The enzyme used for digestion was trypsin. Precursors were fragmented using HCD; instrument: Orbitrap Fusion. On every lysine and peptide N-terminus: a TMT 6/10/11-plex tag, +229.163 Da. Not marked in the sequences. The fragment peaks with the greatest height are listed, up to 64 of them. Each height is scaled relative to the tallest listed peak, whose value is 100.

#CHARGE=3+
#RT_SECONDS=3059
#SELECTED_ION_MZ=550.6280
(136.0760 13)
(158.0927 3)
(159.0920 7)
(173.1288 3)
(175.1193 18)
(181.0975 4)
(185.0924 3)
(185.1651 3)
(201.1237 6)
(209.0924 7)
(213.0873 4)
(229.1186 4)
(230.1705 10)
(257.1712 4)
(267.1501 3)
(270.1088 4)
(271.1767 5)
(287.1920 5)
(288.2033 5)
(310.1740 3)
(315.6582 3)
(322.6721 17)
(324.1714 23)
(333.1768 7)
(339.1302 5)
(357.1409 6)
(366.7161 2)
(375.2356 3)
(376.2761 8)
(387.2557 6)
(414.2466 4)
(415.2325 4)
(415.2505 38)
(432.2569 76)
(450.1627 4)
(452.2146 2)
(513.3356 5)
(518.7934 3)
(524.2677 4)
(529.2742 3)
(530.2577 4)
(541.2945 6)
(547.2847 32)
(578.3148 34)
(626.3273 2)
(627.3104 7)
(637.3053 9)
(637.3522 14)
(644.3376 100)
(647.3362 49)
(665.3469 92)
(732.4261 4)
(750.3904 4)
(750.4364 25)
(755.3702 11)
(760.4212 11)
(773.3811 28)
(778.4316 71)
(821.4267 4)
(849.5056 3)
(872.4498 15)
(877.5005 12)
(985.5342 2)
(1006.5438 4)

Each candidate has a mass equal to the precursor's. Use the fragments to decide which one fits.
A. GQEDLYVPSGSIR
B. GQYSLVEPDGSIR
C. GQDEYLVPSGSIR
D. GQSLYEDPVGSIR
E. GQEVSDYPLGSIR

Option B: GQYSLVEPDGSIR.

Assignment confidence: 99%
Peak annotations: {"136.0760": "imm(Y)", "158.0927": "y1-NH3", "173.1288": "int(SL-CO)", "175.1193": "y1", "185.0924": "int(PD-CO)", "201.1237": "int(SL)", "213.0873": "int(PD)", "229.1186": "int(VE)", "230.1705": "whole tag", "270.1088": "int(PDG)", "271.1767": "y2-NH3", "287.1920": "b1", "288.2033": "y2", "322.6721": "y6²⁺", "357.1409": "int(PDGS)", "375.2356": "y3", "387.2557": "a2", "414.2466": "y4-H2O", "415.2325": "y4-NH3", "415.2505": "b2", "432.2569": "y4", "529.2742": "y5-H2O", "530.2577": "y5-NH3", "547.2847": "y5", "578.3148": "b3", "626.3273": "y6-H2O", "627.3104": "y6-NH3", "637.3522": "a4", "644.3376": "y6", "647.3362": "b4-H2O", "665.3469": "b4", "750.4364": "a5", "755.3702": "y7-H2O", "760.4212": "b5-H2O", "773.3811": "y7", "778.4316": "b5", "849.5056": "a6", "872.4498": "y8", "877.5005": "b6", "985.5342": "y9", "1006.5438": "b7"}